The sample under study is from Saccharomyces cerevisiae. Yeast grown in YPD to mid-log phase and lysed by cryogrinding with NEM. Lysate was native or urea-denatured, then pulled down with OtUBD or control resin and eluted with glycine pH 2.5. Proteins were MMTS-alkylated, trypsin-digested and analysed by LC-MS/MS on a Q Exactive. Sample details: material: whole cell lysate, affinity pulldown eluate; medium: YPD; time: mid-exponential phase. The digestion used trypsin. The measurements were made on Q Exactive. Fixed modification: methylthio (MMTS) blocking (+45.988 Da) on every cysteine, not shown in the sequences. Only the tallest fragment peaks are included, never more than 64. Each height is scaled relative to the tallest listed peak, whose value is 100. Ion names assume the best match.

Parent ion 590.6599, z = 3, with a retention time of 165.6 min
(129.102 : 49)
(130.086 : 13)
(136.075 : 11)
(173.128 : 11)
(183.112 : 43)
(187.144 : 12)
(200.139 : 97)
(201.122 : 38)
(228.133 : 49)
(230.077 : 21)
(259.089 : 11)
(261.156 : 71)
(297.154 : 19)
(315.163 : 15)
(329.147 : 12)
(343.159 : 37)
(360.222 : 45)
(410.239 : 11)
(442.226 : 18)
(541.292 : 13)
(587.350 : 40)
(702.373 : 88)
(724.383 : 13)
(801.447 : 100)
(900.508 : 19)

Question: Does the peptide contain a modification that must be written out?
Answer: None to report.

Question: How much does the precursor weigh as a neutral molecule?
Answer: Computed: 1768.958 Da. Method: (m/z − 1.00728) × 3.

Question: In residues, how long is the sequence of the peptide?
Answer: A total of 16 residues.

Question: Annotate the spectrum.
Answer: 261.16: y2, 360.22: y3, 587.35: y5, 702.37: y6, 801.45: y7, 900.51: y8, 228.13: b2, 315.16: b3, 129.10: y1-H2O, 130.09: y1-NH3, 297.15: b3-H2O, 410.24: b4-H2O, 724.38: b7-NH3, 200.14: a2, 173.13: int(LS-CO), 183.11: int(LS-H2O), 201.12: int(LS), 230.08: int(DN), 259.09: int(EE), 343.16: int(DNI), 442.23: int(VDNI)

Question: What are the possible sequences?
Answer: NLSLLAEEVVDNIVNK (0.99)

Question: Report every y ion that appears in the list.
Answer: y2, y3, y5, y6, y7 and y8.

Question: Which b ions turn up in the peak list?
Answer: b2 and b3.

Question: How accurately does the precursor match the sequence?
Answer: The calculated value is m/z 590.6596, and the resulting error is +0.4 ppm.

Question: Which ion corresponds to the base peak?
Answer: At m/z 801.447 the ion is y7, which denotes the last 7 residues (VDNIVNK), charge 1+.